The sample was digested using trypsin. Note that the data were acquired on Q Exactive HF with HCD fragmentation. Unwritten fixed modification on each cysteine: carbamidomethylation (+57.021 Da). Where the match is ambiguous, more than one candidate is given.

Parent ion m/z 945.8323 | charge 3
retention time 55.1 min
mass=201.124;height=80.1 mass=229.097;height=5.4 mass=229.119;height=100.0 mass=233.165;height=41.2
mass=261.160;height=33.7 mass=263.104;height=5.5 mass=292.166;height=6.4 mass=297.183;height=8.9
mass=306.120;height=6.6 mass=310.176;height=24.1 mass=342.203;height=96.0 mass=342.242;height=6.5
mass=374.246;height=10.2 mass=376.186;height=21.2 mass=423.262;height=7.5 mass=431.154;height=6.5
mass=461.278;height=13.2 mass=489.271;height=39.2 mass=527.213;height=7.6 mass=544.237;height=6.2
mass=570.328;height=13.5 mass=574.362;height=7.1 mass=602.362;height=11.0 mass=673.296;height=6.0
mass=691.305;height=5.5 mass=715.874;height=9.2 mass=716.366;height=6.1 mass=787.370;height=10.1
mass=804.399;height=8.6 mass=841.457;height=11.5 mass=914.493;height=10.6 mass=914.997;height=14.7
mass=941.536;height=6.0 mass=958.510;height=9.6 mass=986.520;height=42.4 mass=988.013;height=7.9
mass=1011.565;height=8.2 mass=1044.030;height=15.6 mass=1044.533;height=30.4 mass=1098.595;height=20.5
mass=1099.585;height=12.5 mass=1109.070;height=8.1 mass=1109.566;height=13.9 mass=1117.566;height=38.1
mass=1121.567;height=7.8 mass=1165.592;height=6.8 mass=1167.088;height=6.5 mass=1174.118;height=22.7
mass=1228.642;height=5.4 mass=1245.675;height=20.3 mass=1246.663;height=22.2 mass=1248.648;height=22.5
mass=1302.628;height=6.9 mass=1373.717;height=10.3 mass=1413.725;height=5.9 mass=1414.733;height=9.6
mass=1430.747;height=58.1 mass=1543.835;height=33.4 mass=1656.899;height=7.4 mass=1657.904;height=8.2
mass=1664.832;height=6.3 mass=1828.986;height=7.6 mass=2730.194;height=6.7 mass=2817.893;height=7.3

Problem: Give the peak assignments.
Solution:
310.18  y2
423.26  y3
570.33  y4
841.46  y6
1011.57  y8
1098.60  y9
1245.68  y10
1373.72  y11
1430.75  y12
715.87  y12++
1543.84  y13
1656.90  y14
914.49  y16++
986.52  y18++
1044.03  y19++
1117.57  y20++
1174.12  y21++
229.12  b2
342.20  b3
489.27  b4
602.36  b5
292.17  y2-H2O
1228.64  y10-NH3
1413.73  y12-NH3
1165.59  y21-NH3++
201.12  a2
461.28  a4
574.36  a5
233.17  int(LF-CO)
261.16  int(LF)
263.10  int(FD)
374.25  int(ILF)
376.19  int(LFD)
915.00  y16++ M+1
1044.53  y19++ M+1
1414.73  y12-NH3 M+1
1657.90  y14 M+1

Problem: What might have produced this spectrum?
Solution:
* DILFLFDGSGNLLGQFSAVRDFLYK (99%)